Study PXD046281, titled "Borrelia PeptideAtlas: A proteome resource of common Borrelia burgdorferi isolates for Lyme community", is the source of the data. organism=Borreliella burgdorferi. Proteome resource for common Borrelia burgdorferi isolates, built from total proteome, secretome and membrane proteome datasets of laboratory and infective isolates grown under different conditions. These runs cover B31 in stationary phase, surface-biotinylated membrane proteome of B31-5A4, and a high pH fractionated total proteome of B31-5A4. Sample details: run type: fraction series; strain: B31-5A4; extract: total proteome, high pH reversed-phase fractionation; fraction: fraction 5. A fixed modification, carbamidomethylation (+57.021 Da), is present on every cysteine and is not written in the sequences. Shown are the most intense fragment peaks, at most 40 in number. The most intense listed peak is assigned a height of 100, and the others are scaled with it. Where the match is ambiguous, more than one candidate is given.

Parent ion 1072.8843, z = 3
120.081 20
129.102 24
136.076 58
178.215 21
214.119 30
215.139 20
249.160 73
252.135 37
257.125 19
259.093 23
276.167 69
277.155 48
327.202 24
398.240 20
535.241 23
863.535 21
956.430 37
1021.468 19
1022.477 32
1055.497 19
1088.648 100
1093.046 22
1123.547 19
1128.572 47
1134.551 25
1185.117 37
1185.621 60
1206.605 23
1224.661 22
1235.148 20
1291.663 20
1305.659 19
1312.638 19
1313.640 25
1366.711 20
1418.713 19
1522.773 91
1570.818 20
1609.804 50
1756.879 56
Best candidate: none found